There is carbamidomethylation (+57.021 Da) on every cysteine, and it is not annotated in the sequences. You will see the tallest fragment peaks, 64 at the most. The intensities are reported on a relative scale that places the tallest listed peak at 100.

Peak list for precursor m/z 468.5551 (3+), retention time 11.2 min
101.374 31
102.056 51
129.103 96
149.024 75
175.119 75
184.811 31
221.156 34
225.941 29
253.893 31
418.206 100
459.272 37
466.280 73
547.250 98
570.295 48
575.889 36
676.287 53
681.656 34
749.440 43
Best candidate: KAQGGQASEEGADR [0.90]
Modified residues: none; Calculated monoisotopic mass: 1402.6437 Da; Mass error: -0.2 ppm; Matched intensity: 44%; Backbone bonds with an ion: 5 of 13; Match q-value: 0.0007; Protein: Cell growth-regulating nucleolar protein (Lyar, Q08288); Location: 246-259; Observed mass: 1402.643 Da
Fragment ions: 102.056 imm. E, 175.119 y1, 418.206 y4, 547.250 y5, 570.295 b6, 676.287 y6

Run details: Material from Mus musculus was analysed. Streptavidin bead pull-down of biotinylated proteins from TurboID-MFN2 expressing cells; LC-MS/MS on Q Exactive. Recorded for this sample: strain: B16F10; material: cells; genotype: stable expression of TurboID-MFN2; extract: streptavidin pull-down of biotinylated proteins. The digesting enzyme was trypsin. Instrument used: Q Exactive. Fragmentation used: HCD.